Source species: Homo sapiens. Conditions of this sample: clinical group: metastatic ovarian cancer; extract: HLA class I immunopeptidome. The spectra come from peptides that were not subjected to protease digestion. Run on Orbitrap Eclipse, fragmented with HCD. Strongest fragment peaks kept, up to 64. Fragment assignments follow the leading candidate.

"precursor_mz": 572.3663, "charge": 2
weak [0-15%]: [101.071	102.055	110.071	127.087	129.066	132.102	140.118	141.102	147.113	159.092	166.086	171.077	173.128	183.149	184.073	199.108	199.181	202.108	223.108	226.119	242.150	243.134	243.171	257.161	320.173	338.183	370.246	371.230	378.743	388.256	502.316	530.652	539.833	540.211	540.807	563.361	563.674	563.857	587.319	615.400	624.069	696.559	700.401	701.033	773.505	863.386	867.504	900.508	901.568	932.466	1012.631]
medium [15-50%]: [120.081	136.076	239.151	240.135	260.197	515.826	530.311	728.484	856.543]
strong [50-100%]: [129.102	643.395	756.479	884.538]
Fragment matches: 101.071 -> imm Q; 132.102 -> y1; 136.076 -> imm Y; 242.150 -> LQ internal; 243.171 -> y2-NH3; 257.161 -> QK internal; 260.197 -> y2; 320.173 -> b2; 370.246 -> y3-H2O; 371.230 -> y3-NH3; 378.743 -> b6++; 388.256 -> y3; 502.316 -> a4; 530.311 -> b4; 563.361 -> parent-H2O++; 563.857 -> parent-NH3++; 615.400 -> a5; 643.395 -> b5; 728.484 -> a6; 756.479 -> b6; 856.543 -> a7; 867.504 -> b7-NH3; 884.538 -> b7; 1012.631 -> b8
Candidates, best first: {"RYPLLLQKI": "firm, 99%"}
PTMs: none | Molecular formula: C55H94N14O12 | Monoisotopic mass: 1142.7176 Da | Intensity explained: 58% | Backbone bonds with an ion: 6 of 8 | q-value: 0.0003 | Residues whose order the peaks leave open: R1-Y2, P3-L4